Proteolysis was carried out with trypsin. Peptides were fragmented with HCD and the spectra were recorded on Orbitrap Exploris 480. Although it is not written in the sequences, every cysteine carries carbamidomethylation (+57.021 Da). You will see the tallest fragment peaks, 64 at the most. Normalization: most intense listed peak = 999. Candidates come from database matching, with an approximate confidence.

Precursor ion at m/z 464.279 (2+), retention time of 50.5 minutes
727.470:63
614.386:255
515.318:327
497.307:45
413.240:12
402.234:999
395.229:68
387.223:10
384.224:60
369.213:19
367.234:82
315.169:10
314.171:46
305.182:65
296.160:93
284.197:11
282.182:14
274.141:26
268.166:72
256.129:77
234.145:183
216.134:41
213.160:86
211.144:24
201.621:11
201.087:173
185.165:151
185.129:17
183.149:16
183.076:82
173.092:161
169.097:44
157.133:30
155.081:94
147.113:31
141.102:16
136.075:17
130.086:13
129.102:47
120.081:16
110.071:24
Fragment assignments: 402.23 is y4, 515.32 is y5, 614.39 is y6, 234.15 is y2, 201.09 is b2, 173.09 is a2, 185.17 is IV-CO internal, 296.16 is b3-H2O, 213.16 is IV internal, 183.08 is b2-H2O, 256.13 is PAS internal, 395.23 is b4-H2O, 305.18 is y3, 727.47 is y7, 384.22 is y4-H2O, 129.10 is y1-H2O, 314.17 is b3, 497.31 is y5-H2O, 169.10 is PA internal, 216.13 is y2-H2O, 147.11 is y1, 157.13 is AI-CO internal, 211.14 is IP internal, 369.21 is IPAS internal, 185.13 is AI internal, 183.15 is IP-CO internal, 141.10 is PA-CO internal, 282.18 is IPA internal, 130.09 is y1-NH3, 413.24 is b4, 201.62 is y4^2, 284.20 is AIV internal
Hits: {"EAIVIPASK": "99%"}
PTMs: none
Formula: C42H74N10O13
Matched intensity: 90%